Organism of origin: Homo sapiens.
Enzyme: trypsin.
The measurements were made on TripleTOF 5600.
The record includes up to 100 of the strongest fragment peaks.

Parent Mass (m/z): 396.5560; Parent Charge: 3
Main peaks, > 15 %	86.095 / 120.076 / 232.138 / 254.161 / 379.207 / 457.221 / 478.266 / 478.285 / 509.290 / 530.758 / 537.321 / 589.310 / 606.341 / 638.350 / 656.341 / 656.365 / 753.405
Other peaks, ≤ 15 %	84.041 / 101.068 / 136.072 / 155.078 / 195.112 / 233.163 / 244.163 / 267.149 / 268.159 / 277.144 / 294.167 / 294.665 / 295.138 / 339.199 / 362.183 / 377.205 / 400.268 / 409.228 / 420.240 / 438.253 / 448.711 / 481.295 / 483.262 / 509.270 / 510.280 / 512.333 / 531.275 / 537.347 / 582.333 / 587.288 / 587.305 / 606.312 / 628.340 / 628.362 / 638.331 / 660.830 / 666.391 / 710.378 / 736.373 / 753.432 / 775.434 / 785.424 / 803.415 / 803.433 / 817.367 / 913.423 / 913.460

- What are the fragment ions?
  86.095 -> L/I immonium, 232.138 -> y2, 362.183 -> y3-NH3, 379.207 -> y3, 478.285 -> y4, 483.262 -> b5, 582.333 -> b6, 589.310 -> y5-NH3, 606.341 -> y5, 710.378 -> b7

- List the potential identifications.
  - GPLQSVQVFGR [99%]

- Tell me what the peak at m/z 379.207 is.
  The peak at m/z 379.207 is y3: the last 3 residues (FGR), charge 1+.

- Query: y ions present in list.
  y2, y3, y4 and y5.

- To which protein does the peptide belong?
  Small ribosomal subunit protein uS9 (RPS16, P62249), residues 5 to 15.

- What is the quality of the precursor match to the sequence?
  The error is +0.3 ppm relative to the theoretical m/z of 396.5559.